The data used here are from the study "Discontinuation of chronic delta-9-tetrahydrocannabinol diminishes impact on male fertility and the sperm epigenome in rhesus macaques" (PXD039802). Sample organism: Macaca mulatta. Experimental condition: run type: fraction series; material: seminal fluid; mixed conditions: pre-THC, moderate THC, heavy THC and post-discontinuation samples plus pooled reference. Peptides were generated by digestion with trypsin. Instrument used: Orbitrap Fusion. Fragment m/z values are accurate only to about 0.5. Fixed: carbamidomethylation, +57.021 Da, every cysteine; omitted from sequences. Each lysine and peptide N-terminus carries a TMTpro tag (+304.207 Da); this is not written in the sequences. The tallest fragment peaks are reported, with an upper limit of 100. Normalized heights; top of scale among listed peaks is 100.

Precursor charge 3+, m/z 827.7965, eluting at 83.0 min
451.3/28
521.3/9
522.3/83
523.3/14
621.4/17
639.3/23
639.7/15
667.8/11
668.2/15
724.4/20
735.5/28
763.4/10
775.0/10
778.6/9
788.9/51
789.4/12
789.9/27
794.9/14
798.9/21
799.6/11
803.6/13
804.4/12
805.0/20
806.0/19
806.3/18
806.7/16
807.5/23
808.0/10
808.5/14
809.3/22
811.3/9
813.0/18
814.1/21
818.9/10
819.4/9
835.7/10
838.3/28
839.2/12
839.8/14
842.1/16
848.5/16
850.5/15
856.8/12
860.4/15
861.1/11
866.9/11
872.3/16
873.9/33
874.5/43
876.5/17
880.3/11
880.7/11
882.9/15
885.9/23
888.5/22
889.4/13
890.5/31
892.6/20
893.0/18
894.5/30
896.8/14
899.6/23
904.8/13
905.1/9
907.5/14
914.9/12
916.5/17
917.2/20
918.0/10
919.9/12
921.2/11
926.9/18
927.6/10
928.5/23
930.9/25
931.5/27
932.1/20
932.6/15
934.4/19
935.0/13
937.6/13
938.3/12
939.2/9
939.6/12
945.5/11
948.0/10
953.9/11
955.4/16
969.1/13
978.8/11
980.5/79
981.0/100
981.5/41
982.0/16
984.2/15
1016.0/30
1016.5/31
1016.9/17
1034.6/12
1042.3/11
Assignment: GSVTFHCALGLEVANVAK
Confidence: high, 99%
Next best: -
Chemical formula: C98[13C]14H183N25[15N]4O31S | Monoisotopic mass: 2480.3707 Da | Precursor mass error: -1.2 ppm | Share of listed intensity explained: 21% | Backbone bonds with an ion: 8 of 17 | Neutral mass: 2480.368 Da | Order not shown by the fragments: G1-T4, F5-H6, C7-L11, V13-A14
Ion assignments:
mz,ion
451.3,y1
522.3,y2
523.3,y2 iso1
621.4,y3
724.4,b11(2+)
735.5,y4
775.0,y12(2+)
788.9,b12(2+)
873.9,b14(2+)
917.2,y14(2+)
980.5,b16(2+)
1034.6,y7